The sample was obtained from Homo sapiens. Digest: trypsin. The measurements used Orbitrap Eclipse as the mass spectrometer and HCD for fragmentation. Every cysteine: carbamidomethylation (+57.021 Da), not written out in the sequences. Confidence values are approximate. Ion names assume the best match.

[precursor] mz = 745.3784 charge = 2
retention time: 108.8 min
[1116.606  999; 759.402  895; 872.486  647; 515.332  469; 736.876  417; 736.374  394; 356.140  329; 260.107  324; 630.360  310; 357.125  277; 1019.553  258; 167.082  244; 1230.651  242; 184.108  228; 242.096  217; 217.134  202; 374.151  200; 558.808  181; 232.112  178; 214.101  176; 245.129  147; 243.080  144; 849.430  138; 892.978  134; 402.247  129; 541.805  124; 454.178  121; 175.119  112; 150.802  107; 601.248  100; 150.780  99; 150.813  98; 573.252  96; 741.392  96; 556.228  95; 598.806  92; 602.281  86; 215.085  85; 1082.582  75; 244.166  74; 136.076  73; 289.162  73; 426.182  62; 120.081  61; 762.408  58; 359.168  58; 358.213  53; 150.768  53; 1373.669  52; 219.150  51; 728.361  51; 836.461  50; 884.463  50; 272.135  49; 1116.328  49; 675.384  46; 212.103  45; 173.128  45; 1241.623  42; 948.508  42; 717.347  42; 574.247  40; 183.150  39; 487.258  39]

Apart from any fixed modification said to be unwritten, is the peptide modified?
None to report.

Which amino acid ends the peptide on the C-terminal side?
R, arginine.

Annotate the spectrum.
y1 +R	175.119
y2 +N	289.162
y3 +L	402.247
y4 +I	515.332
y5 +D	630.360
y6 +E	759.402
y7 +I	872.486
y8 +F	1019.553
y9 +P	1116.606
y9(2+)	558.808
y10 +N	1230.651
b2 +QM	260.107
b3 +N	374.151
y2-NH3	272.135
y6-H2O	741.392
b2-H2O	242.096
b2-NH3	243.080
b3-H2O	356.140
b3-NH3	357.125
b4-NH3	454.178
b5-NH3	601.248
a2	232.112
precursor-H2O(2+)	736.374
int NP-CO	184.108
int NP	212.103
int PF-CO	217.134
int PF	245.129
int PFI	358.213
int PFIE	487.258
int PFIED	602.281
imm(F)	120.081
precursor-H2O(2+) M+1	736.876

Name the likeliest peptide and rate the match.
QMNPFIEDILNR (0.99)

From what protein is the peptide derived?
Exportin-T (XPOT, O43592), residues 558 to 569.

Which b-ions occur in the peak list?
b2 and b3.